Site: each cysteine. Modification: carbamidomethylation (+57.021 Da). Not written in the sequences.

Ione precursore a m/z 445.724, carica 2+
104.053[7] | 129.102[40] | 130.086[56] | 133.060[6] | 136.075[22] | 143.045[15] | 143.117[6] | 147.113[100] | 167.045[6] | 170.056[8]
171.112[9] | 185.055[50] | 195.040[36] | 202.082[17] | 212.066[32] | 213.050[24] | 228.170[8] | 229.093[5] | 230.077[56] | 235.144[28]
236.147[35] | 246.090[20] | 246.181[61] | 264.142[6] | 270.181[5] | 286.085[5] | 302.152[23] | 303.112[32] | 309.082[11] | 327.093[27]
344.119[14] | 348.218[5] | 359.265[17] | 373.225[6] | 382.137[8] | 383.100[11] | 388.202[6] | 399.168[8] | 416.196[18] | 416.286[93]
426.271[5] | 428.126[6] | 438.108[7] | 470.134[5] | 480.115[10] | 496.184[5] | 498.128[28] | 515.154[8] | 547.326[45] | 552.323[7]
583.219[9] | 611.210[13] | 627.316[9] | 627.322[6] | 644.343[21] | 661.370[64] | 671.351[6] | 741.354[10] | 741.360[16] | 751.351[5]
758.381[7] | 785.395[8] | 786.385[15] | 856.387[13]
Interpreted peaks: y1 147.113; y2 246.181; y3 359.265; y4 416.286; y5 547.326; y6 661.370; b2 230.077; b3 344.119; y1-H2O 129.102; y1-NH3 130.086; y2-H2O 228.170; y6-NH3 644.343; y7-NH3 758.381; b2-H2O 212.066; b2-NH3 213.050; b3-NH3 327.093; b5-NH3 515.154; a2 202.082; internal GL-CO 143.117; internal GL 171.112; internal NN 229.093; internal NM 246.090; internal GLV 270.181; internal MGL 302.152; internal NMG 303.112; internal NMGL 416.196; imm. M 104.053
Peptide: DNNMGLVK (very high, 99%)
Modified residues: none | Chemical formula: C36H63N11O13S | Monoisotopic mass: 889.4328 Da | Matched intensity: 64% | Backbone bonds with an ion: 6 of 7 | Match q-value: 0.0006 | Neutral mass: 889.433 Da | Order not shown by the fragments: D1-N2

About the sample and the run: Protease for the digest: trypsin. MS/MS acquired on Orbitrap Fusion Lumos.